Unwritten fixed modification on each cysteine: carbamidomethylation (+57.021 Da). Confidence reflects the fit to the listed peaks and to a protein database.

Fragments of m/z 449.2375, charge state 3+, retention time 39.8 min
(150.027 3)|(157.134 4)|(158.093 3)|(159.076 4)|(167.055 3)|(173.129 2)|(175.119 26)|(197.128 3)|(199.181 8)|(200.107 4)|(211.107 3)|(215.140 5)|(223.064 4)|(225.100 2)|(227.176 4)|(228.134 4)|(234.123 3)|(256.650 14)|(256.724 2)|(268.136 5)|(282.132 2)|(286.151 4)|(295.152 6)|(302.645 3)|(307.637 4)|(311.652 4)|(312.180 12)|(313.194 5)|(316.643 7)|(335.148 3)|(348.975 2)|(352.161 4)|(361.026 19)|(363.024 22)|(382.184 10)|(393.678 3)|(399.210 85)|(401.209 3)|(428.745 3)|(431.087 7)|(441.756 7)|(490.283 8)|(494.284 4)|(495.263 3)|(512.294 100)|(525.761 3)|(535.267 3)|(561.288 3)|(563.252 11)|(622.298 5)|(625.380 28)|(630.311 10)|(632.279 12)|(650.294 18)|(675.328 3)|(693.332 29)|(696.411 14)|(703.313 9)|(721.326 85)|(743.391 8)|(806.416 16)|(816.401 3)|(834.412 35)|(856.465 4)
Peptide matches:
  ERNYSAIISHR (high)
Modified residues: none
Molecular formula: C57H92N20O18
Intensity explained: 79%
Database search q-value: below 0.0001
Taxon: Aquifex aeolicus
Order taken from the database: E1-R2, N3-Y4
Peak identities: y(4) = 512.294 | y(3) = 399.210 | b(6) = 721.326 | b(7) = 834.412 | a(6) = 693.332 | y(5) = 625.380 | y(1) = 175.119 | b(5) = 650.294 | a(7) = 806.416 | y(6) = 696.411 | y(4)++ = 256.650 | b(5)-H2O = 632.279 | y(2) = 312.180 | b(4) = 563.252 | b(3)-H2O = 382.184 | b(6)-H2O = 703.313 | int. II-CO = 199.181 | b(5)-H2O++ = 316.643 | y(2)-NH3 = 295.152 | y(5)++ = 313.194 | a(5) = 622.298 | b(2)-H2O = 268.136 | int. II = 227.176 | y(3)++ = 200.107 | int. SA = 159.076 | y(4)-H2O = 494.284 | b(6)-H2O++ = 352.161 | b(2) = 286.151 | b(7)-H2O = 816.401 | y(1)-NH3 = 158.093 | y(4)-NH3 = 495.263 | int. SH = 225.100 | b(4)++ = 282.132

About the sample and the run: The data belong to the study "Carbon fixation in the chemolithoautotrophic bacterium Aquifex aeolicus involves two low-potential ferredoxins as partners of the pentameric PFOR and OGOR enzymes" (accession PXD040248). organism=Aquifex aeolicus. Experimental condition: strain: VF5; material: cells; medium: SME mineral medium with H2/CO2 and thiosulfate; time: late exponential phase; extract: soluble fraction. Proteins were digested with trypsin. MS2 spectra: HCD, acquired on Q Exactive.